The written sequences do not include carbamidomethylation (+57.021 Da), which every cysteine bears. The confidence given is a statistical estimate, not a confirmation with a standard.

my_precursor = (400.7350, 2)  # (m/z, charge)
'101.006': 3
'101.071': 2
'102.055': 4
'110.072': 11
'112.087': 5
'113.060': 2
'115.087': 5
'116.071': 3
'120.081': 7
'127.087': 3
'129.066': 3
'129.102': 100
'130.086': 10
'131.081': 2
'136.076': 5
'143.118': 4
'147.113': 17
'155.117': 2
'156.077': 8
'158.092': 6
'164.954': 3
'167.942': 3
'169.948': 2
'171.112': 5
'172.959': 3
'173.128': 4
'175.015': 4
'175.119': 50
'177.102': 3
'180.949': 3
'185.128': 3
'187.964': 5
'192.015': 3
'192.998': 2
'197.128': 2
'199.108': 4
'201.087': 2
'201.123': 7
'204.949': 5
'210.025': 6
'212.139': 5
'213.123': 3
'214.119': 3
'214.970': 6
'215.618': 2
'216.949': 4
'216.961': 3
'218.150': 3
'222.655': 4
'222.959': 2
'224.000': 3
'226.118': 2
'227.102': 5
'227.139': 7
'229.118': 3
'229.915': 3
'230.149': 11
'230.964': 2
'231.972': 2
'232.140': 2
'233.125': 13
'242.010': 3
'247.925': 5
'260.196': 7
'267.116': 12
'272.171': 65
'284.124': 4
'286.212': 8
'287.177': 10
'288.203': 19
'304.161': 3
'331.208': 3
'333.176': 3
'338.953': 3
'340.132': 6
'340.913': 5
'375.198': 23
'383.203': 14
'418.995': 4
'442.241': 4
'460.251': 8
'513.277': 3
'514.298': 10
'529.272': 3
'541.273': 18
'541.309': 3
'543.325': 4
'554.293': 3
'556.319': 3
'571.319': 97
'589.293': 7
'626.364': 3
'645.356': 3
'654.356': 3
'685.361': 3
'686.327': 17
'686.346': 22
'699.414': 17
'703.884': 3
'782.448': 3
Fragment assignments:
| m/z | ion |
|---|---|
| 175.119 | y1 |
| 288.203 | y2 |
| 514.298 | y4 |
| 571.319 | y5 |
| 699.414 | y6 |
| 230.149 | b2 |
| 158.092 | y1-NH3 |
| 554.293 | y5-NH3 |
| 212.139 | b2-H2O |
| 213.123 | b2-NH3 |
| 284.124 | internal GPE |
| 102.055 | imm(E) |
| 112.087 | imm(R-NH3) |
Candidate: TKGPEIR (0.98)
PTMs: none | Formula: C34H61N11O11 | Mass error: +0.3 ppm | Matched intensity: 28% | Measured neutral mass: 799.455 Da | Order not shown by the fragments: P4-E5

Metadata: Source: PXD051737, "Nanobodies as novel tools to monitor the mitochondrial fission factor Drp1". The biological material was derived from Homo sapiens. Digestion of the proteins employed trypsin. Instrument for these spectra: Q Exactive HF. Multiply charged fragments may be listed at their singly charged m/z, since the data were charge-deconvoluted.